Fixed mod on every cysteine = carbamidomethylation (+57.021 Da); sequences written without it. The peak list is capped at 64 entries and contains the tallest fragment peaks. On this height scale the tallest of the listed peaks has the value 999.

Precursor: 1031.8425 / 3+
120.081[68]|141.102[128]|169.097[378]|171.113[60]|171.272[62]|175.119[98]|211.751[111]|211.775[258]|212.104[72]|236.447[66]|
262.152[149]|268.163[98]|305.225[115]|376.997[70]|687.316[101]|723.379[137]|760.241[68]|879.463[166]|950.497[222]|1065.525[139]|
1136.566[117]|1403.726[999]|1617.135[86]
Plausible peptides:
#1 GTAFDAAAAEGGSAAVETLPAVADAGVSQFVSR 90%
Mods: none | Precursor error: +0.2 ppm | Bonds covered: 8 of 32 | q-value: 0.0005 | Protein: Electron transfer flavoprotein subunit alpha (fixB, Q0KDF9) | Measured neutral mass: 3092.506 Da
Assignments:
- 120.081: imm. F
- 141.102: int(PA-CO)
- 169.097: int(PA)
- 171.113: int(AV)
- 175.119: y1
- 212.104: b3-H2O
- 262.152: y2
- 268.163: int(PAV)
- 687.316: b8-H2O
- 723.379: y6
- 879.463: y8
- 950.497: y9
- 1065.525: y10
- 1136.566: y11
- 1403.726: y14

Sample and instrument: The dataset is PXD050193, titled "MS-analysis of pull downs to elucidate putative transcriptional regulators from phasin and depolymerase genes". This sample is of Cupriavidus necator H16 origin. Protease used: trypsin. Tandem mass spectra were obtained on Q Exactive HF. Charge deconvolution was applied to those fragments whose charge was readable.